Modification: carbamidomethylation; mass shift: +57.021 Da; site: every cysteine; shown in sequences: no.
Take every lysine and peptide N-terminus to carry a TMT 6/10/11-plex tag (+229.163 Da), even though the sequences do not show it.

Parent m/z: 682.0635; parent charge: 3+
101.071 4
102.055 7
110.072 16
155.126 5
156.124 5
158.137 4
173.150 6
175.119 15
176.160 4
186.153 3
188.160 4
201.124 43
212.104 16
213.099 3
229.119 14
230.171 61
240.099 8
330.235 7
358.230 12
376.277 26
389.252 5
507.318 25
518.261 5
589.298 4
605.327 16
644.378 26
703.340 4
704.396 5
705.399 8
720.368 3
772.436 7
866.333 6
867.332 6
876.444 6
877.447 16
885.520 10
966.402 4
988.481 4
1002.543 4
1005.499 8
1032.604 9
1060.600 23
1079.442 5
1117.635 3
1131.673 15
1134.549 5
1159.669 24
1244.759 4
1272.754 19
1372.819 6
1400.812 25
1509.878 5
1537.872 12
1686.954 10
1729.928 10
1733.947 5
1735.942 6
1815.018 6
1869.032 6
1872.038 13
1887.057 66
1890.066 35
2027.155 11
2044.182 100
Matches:
1. QCANKVLQHMK (confidence 0.99)
Modifications: only the fixed ones | Calculated mass: 2043.1690 Da | Precursor error: -0.2 ppm | From protein: Leucine-rich repeat-containing protein 59 (LRRC59, Q96AG4) | Order not fixed by the main ion series: none
Fragment matches:
y1	376.277
y2	507.318
y3	644.378
y4	772.436
y5	885.520
y10	1686.954
b1	358.230
b2	518.261
b3	589.298
b4	703.340
b5	1060.600
b6	1159.669
b7	1272.754
b8	1400.812
b9	1537.872
a1	330.235
a5	1032.604
a6	1131.673
a7	1244.759
a8	1372.819
a9	1509.878
parent	2044.182
imm Q	101.071
imm H	110.072
intact tag	230.171

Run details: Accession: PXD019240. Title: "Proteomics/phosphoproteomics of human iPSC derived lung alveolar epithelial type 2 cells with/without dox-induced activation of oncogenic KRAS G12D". Sampled organism(s): Homo sapiens. Conditions of this sample: strain: iPSC line with NKX2-1 GFP and SFTPC tdTomato reporters; material: iPSC-derived alveolar epithelial type 2 cells; genotype: doxycycline-inducible KRAS G12D in AAVS1; extract: whole proteome; tmt mix: doxycycline vs vehicle. Protease: trypsin. Data acquired on Q Exactive HF-X. Charge deconvolution was applied to those fragments whose charge was readable.